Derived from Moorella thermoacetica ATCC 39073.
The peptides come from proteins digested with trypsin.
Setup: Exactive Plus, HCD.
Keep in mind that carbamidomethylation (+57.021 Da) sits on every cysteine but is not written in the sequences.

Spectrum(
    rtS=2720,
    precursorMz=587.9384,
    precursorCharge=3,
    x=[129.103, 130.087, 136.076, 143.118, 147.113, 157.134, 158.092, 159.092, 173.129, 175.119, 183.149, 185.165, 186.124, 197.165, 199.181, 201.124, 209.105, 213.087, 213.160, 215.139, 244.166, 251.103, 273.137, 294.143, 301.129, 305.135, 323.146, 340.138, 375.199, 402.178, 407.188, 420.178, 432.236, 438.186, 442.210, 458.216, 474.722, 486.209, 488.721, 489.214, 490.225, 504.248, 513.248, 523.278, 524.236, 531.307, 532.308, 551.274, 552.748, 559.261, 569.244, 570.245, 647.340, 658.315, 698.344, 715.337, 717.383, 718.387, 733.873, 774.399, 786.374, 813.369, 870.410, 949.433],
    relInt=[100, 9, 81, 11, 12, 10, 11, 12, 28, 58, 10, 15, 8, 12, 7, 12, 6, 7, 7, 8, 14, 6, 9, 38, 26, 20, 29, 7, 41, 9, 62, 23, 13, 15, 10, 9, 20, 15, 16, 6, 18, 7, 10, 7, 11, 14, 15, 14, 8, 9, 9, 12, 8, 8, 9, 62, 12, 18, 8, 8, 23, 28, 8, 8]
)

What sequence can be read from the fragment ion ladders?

Converting the precursor at m/z 587.9384 (3+) to neutral mass gives 1760.793 Da.

Series: y; read from: C-terminus; start: water plus a proton (19.018):
y1 175.119: +156.101 = R
y3 375.199: +200.080 = maybe A + E; order not shown
y4 490.225: +115.026 = D
y6 658.315: +168.090 = maybe A + P; order not shown
y7 715.337: +57.022 = G
y8 786.374: +71.037 = A
y9 949.433: +163.059 = Y
End of the y ladder to MH+: 812.37 = an unassigned stretch

b fragments, read from the N-terminus, starting with one proton (1.007):
b2 301.129: +300.122 = maybe H + Y, or N + W; order not shown
b3 438.186: +137.057 = H
b4 551.274: +113.088 = L/I
b5 698.344: +147.070 = F
b6 813.369: +115.025 = D

Result: <300.122>HLFDYAG<168.090>D<200.080>R, incomplete where a mass is shown. L is written for L/I.

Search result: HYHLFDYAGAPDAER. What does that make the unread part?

300.122: HY, 300.122 by calculation
168.090: AP, 168.090 by calculation
200.080: AE, 200.080 by calculation
Calculated mass 1760.791 Da; observed 1760.793 Da.

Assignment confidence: 99%
Ion assignments: y1 (175.119), y3 (375.199), y4 (490.225), y5(2+) (294.143), y6 (658.315), y7 (715.337), y8 (786.374), y9 (949.433), y12(3+) (442.210), b2 (301.129), b3 (438.186), b4 (551.274), b5 (698.344), b6 (813.369), b6(2+) (407.188), b7(2+) (488.721), b8(2+) (524.236), b9(2+) (552.748), y1-NH3 (158.092), b3-H2O (420.178), a2 (273.137), a4 (523.278), internal PD (213.087), internal HLFD (513.248), imm Y (136.076)